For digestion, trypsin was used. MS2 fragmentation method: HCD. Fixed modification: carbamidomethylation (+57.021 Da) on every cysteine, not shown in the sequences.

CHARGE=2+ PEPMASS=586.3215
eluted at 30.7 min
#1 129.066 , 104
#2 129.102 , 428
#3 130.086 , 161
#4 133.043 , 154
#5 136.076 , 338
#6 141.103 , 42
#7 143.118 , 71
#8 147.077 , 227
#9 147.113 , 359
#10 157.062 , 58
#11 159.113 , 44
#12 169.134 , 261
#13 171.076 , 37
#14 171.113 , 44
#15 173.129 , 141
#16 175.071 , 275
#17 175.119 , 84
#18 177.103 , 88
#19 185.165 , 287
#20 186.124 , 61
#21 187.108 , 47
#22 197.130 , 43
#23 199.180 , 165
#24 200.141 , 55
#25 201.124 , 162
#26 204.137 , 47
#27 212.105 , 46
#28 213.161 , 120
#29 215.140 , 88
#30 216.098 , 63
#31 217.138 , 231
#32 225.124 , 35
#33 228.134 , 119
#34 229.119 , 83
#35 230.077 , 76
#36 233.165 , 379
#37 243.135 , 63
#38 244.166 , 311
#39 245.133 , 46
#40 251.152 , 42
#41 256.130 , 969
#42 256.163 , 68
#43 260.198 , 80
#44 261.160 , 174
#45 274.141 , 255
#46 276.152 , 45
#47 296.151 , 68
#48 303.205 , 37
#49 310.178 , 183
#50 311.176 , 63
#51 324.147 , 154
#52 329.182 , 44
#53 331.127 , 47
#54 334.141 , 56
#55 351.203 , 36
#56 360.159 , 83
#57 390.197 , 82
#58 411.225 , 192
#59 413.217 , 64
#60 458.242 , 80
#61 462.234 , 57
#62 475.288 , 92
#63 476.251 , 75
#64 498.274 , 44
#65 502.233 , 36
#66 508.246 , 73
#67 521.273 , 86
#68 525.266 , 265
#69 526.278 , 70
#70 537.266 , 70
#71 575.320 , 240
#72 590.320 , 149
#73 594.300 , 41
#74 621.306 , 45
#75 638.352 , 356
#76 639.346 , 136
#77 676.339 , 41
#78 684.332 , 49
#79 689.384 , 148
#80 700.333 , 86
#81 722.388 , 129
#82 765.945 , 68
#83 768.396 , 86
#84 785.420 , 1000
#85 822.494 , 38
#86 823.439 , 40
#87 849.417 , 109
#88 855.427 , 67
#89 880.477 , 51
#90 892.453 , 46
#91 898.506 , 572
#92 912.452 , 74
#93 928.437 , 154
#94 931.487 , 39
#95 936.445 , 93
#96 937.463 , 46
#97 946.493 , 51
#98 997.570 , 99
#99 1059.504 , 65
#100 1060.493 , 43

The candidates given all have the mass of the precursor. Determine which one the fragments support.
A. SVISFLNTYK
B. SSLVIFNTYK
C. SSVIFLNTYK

SSVIFLNTYK, labeled C. b and y ions matched: 7 for A, 7 for B and 10 for C.

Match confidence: 99%
Fragment annotation:
129.10 y1-H2O
130.09 y1-NH3
136.08 immonium Y
147.08 a2
147.11 y1
157.06 b2-H2O
159.11 internal-SV-CO
175.07 b2
185.17 internal-VI-CO
187.11 internal-SV
200.14 internal-LN-CO
213.16 internal-VI
216.10 internal-NT
228.13 internal-LN
233.17 internal-IF-CO
256.13 b3-H2O
261.16 internal-IF
274.14 b3
310.18 y2
329.18 internal-LNT
411.23 y3
476.25 internal-FLNT
508.25 y4-NH3
525.27 y4
638.35 y5
768.40 y6-NH3
785.42 y6
898.51 y7
997.57 y8